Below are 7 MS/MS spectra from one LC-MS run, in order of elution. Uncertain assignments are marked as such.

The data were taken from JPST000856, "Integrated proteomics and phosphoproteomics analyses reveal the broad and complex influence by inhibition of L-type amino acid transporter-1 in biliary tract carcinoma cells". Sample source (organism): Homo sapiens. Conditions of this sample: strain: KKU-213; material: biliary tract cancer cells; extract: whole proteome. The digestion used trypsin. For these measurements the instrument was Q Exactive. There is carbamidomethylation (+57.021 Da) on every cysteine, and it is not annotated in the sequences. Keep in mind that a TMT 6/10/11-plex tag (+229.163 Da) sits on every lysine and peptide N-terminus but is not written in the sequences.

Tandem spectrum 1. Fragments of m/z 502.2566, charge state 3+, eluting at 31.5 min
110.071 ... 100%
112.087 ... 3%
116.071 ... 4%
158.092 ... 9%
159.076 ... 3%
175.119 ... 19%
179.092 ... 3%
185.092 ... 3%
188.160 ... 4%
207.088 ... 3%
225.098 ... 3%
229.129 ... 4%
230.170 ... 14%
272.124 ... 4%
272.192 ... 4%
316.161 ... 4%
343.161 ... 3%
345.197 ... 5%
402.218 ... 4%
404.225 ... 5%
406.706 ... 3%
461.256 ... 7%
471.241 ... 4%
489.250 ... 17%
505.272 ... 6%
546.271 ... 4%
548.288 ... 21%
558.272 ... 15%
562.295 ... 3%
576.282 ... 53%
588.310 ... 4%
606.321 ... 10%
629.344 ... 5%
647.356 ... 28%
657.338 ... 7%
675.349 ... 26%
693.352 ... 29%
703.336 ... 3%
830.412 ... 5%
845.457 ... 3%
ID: DGSSVHSTTASAR (firm, 99%)
Precursor error: -0.0 ppm
Matched intensity: 91%
Backbone bonds with an ion: 10 of 12
Protein: Probable E3 ubiquitin-protein ligase IRF2BPL (IRF2BPL, Q9H1B7)
What each peak is: 110.07 -> imm(H) | 112.09 -> imm(R-NH3) | 158.09 -> y1-NH3 | 159.08 -> internal-AS | 175.12 -> y1 | 207.09 -> internal-HS-H2O | 225.10 -> internal-HS | 229.13 -> y2-NH3 | 230.17 -> intact tag | 316.16 -> y3-NH3 | 345.20 -> b1 | 402.22 -> b2 | 404.23 -> y4 | 406.71 -> b6++ | 461.26 -> a3 | 471.24 -> b3-H2O | 489.25 -> b3 | 505.27 -> y5 | 548.29 -> a4 | 558.27 -> b4-H2O | 576.28 -> b4 | 588.31 -> y6-H2O | 606.32 -> y6 | 647.36 -> a5 | 657.34 -> b5-H2O | 675.35 -> b5 | 693.35 -> y7 | 830.41 -> y8

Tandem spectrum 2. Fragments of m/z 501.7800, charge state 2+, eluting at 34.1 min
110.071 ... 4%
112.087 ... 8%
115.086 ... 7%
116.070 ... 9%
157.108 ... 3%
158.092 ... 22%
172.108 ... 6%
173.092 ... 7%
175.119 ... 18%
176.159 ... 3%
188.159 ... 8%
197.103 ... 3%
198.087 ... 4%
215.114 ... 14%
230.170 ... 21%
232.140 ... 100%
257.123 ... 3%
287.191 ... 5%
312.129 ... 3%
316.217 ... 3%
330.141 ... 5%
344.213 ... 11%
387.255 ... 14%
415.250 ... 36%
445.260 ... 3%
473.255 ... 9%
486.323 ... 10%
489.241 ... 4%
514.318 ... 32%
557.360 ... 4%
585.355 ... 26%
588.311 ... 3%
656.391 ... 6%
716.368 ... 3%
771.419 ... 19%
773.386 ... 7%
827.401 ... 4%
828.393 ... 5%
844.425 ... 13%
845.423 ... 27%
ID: GGAVAADGR (firm, 99%)
Precursor error: -0.2 ppm
Matched intensity: 75%
Backbone bonds with an ion: 8 of 8
What each peak is: 112.09 -> imm(R-NH3) | 157.11 -> y1-H2O | 158.09 -> y1-NH3 | 175.12 -> y1 | 215.11 -> y2-NH3 | 230.17 -> intact tag | 232.14 -> y2 | 287.19 -> b1 | 316.22 -> a2 | 330.14 -> y3-NH3 | 344.21 -> b2 | 387.26 -> a3 | 415.25 -> b3 | 486.32 -> a4 | 489.24 -> y5 | 514.32 -> b4 | 557.36 -> a5 | 585.36 -> b5 | 588.31 -> y6 | 656.39 -> b6 | 716.37 -> y8 | 771.42 -> b7

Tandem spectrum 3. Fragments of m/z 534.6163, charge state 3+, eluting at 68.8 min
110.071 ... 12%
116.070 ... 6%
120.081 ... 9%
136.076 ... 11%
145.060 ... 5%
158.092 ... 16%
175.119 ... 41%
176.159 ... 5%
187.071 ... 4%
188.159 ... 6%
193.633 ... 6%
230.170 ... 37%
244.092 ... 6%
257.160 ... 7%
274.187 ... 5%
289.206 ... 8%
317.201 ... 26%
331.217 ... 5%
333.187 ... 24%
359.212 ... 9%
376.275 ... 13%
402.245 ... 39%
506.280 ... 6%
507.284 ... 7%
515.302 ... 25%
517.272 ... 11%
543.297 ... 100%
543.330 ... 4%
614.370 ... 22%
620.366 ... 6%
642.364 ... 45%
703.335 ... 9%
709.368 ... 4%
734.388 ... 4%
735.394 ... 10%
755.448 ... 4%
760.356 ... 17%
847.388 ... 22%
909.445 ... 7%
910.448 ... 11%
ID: SPEVLSGGEDGAVR (firm, 99%)
Precursor error: +0.7 ppm
Matched intensity: 73%
Backbone bonds with an ion: 10 of 13
Protein: THO complex subunit 6 (THOC6, Q86W42)
What each peak is: 145.06 -> internal-SG | 158.09 -> y1-NH3 | 175.12 -> y1 | 187.07 -> internal-GE | 230.17 -> intact tag | 244.09 -> internal-GGE | 257.16 -> y2-NH3 | 274.19 -> y2 | 289.21 -> a1 | 317.20 -> b1 | 402.25 -> y4 | 515.30 -> a3 | 517.27 -> y5 | 543.30 -> b3 | 614.37 -> a4 | 642.36 -> b4 | 703.34 -> y7 | 755.45 -> b5 | 760.36 -> y8 | 847.39 -> y9

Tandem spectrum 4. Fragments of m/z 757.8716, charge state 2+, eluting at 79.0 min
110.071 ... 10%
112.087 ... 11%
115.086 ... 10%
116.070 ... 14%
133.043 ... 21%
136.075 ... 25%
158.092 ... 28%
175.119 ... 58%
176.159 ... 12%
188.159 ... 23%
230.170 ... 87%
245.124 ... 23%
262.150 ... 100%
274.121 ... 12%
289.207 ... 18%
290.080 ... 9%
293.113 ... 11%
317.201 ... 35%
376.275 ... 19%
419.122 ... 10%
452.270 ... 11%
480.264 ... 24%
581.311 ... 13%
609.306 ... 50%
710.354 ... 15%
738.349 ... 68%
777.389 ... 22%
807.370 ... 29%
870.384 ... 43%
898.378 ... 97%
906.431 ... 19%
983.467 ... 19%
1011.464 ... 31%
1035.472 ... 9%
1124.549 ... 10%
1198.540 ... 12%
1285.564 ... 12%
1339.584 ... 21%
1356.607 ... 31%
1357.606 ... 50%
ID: SYEECIIESR (firm, 99%)
Precursor error: +0.1 ppm
Matched intensity: 79%
Backbone bonds with an ion: 9 of 9
Protein: Cation-independent mannose-6-phosphate receptor (IGF2R, P11717)
What each peak is: 112.09 -> imm(R-NH3) | 133.04 -> imm(C(cam)) | 136.08 -> imm(Y) | 158.09 -> y1-NH3 | 175.12 -> y1 | 230.17 -> intact tag | 245.12 -> y2-NH3 | 262.15 -> y2 | 274.12 -> internal-CI | 289.21 -> a1 | 290.08 -> internal-EC | 293.11 -> internal-YE | 317.20 -> b1 | 419.12 -> internal-EEC | 452.27 -> a2 | 480.26 -> b2 | 581.31 -> a3 | 609.31 -> b3 | 710.35 -> a4 | 738.35 -> b4 | 777.39 -> y6 | 870.38 -> a5 | 898.38 -> b5 | 906.43 -> y7 | 983.47 -> a6 | 1011.46 -> b6 | 1035.47 -> y8 | 1124.55 -> b7 | 1198.54 -> y9

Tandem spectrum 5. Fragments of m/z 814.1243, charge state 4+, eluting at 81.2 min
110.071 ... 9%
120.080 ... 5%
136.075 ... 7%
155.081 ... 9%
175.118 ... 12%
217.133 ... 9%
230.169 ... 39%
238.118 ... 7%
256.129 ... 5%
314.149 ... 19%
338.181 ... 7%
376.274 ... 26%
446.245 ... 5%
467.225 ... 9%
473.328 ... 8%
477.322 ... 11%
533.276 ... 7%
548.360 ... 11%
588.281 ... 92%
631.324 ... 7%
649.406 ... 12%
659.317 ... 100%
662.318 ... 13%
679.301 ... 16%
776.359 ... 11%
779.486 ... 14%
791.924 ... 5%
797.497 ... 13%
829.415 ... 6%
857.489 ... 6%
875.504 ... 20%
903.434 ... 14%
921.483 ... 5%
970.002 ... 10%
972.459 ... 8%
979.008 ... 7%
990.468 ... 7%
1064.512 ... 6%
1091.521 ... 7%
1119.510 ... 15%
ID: GEGDAPFSEPGTTSTQRPS(ph)S(ph)PETATK (speculative, 15%); or GEGDAPFSEPGTTS(ph)TQRPSS(ph)PETATK (speculative, 15%); or GEGDAPFSEPGT(ph)TSTQRPSS(ph)PETATK (speculative, 10%); or GEGDAPFSEPGTT(ph)STQRPSS(ph)PETATK (speculative, 10%); or another sequence or form (tentative, 50%)
Localization is not certain.
What each peak is, taking the likeliest candidate: 120.08 -> imm(F) | 155.08 -> internal-PG | 230.17 -> intact tag | 238.12 -> internal-PGT-H2O | 256.13 -> internal-PGT | 376.27 -> y1 | 477.32 -> y2 | 548.36 -> y3 | 588.28 -> b4 | 631.32 -> a5 | 649.41 -> y4 | 659.32 -> b5 | 857.49 -> y6-H2O | 875.50 -> y6 | 903.43 -> b7 | 972.46 -> b8-H2O | 990.47 -> b8 | 1091.52 -> a9 | 1119.51 -> b9

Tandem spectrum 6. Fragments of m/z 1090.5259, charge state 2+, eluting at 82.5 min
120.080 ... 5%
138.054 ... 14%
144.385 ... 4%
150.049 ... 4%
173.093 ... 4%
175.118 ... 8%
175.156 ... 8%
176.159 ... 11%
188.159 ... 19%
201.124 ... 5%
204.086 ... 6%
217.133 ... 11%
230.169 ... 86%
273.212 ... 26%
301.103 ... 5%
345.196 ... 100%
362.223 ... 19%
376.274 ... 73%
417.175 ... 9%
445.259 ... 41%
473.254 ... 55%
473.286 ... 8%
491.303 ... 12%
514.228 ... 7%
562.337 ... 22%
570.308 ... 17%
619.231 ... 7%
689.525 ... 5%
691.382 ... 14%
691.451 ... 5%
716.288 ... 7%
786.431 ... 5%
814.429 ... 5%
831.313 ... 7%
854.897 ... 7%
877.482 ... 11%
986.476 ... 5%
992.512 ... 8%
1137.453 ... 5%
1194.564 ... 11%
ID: DQPPFGDSDDSVEADK (firm, 99%)
Precursor error: +2.3 ppm
Matched intensity: 73%
Backbone bonds with an ion: 11 of 15
Protein: Mediator of DNA damage checkpoint protein 1 (MDC1, Q14676)
What each peak is: 120.08 -> imm(F) | 230.17 -> intact tag | 345.20 -> b1 | 376.27 -> y1 | 417.18 -> internal-PFGD | 445.26 -> a2 | 473.25 -> b2 | 473.29 -> y2-H2O | 491.30 -> y2 | 514.23 -> internal-PPFGD | 562.34 -> y3 | 570.31 -> b3 | 619.23 -> internal-PFGDSD | 691.38 -> y4 | 786.43 -> a5 | 814.43 -> b5 | 877.48 -> y6 | 986.48 -> b7 | 992.51 -> y7 | 1194.56 -> y9

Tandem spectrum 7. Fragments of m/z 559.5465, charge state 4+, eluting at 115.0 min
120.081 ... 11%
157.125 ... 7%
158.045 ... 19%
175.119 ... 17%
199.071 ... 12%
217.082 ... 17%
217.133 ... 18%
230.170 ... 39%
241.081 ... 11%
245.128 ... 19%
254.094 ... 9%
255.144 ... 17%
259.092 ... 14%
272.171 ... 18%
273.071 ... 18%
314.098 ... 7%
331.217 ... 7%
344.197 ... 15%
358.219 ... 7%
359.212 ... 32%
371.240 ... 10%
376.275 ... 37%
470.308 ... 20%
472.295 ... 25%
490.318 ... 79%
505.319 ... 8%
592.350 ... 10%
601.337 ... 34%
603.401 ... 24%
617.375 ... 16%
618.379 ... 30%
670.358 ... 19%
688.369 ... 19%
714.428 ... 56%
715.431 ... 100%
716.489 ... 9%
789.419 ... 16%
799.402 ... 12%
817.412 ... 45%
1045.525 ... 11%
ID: EIESEIDSEEELINK (firm, 99%)
Precursor error: -0.1 ppm
Matched intensity: 46%
Backbone bonds with an ion: 10 of 14
Protein: DNA replication licensing factor MCM6 (MCM6, Q14566)
What each peak is: 230.17 -> intact tag | 331.22 -> a1 | 359.21 -> b1 | 376.28 -> y1 | 472.30 -> b2 | 490.32 -> y2 | 601.34 -> b3 | 603.40 -> y3 | 670.36 -> b4-H2O | 688.37 -> b4 | 716.49 -> y4 | 789.42 -> a5 | 799.40 -> b5-H2O | 817.41 -> b5 | 1045.53 -> b7